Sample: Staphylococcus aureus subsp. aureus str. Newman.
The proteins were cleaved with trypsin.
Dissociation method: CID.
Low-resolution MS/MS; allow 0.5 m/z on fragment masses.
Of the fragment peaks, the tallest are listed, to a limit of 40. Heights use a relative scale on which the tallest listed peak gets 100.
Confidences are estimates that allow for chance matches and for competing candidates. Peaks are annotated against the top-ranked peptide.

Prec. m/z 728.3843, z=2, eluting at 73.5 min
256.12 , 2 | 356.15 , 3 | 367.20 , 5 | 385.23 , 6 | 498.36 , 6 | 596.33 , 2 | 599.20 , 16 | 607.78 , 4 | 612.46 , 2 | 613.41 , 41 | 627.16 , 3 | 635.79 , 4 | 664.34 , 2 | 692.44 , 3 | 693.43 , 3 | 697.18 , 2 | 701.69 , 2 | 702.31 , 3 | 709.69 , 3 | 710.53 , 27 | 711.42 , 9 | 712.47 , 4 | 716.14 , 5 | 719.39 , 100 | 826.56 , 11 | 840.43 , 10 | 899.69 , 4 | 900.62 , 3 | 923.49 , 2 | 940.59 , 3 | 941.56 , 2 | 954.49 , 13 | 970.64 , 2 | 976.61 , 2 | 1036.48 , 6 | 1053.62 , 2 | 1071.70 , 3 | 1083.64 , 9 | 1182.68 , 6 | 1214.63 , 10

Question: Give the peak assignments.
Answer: parent-H2O++ 719.39; b5-NH3 613.41; y5 or y10-H2O++ 599.20; y8 954.49; y7 826.56; y10 1214.63; b7-NH3 840.43; y9 1083.64; y3 385.23; y4 498.36; b10-H2O 1182.68; y3-H2O 367.20; y10++ 607.78; b3-NH3 356.15; b9 1071.70; b8-H2O 940.59; b9-H2O 1053.62; y2 256.12; y11++ 664.34

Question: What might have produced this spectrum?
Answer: QLMEQNLTIETK(+8.01) (very strong)

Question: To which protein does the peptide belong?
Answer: Inositol-1-monophosphatase family protein (NWMN_0973, A0A0H3K837), residues 20 to 31.

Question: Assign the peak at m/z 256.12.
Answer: The annotation at m/z 256.12 is y2, which stands for the last 2 residues (TK), charge 1+.